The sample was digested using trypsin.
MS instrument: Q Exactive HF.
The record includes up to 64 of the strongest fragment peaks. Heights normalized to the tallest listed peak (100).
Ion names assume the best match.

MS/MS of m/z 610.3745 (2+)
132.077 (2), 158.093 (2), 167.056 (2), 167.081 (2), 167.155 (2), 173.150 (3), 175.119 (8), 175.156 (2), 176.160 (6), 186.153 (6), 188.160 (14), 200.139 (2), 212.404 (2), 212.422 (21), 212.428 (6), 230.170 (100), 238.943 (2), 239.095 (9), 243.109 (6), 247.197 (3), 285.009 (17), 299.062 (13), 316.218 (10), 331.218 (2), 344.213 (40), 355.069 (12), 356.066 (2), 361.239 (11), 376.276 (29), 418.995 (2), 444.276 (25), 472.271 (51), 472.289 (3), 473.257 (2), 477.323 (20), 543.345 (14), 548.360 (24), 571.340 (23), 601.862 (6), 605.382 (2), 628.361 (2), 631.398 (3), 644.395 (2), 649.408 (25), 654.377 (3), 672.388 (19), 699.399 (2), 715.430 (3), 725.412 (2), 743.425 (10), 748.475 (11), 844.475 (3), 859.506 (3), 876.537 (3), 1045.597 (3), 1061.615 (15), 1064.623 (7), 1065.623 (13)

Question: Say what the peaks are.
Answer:
m/z 376.276: y1+ +K[+229.1629]
m/z 477.323: y2+ +T
m/z 548.360: y3+ +A
m/z 649.408: y4+ +T
m/z 748.475: y5+ +V
m/z 876.537: y6+ +Q
m/z 344.213: b1+ +[+229.1629]-N
m/z 472.271: b2+ +Q
m/z 571.340: b3+ +V
m/z 672.388: b4+ +T
m/z 743.425: b5+ +A
m/z 844.475: b6+ +T
m/z 631.398: y4-H2O+
m/z 859.506: y6-NH3+
m/z 654.377: b4-H2O+
m/z 725.412: b5-H2O+
m/z 316.218: a1+
m/z 444.276: a2+
m/z 543.345: a3+
m/z 644.395: a4+
m/z 715.430: a5+
m/z 601.862: precursor-NH3++
m/z 230.170: intact tag

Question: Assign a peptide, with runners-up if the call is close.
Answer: [+229.1629]-NQVTATK[+229.1629]
Certainty: confident, 99%

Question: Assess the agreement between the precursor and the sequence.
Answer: With a calculated m/z of 610.3742, the error comes to +0.5 ppm.

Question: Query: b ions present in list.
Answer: b1, b2, b3, b4, b5 and b6.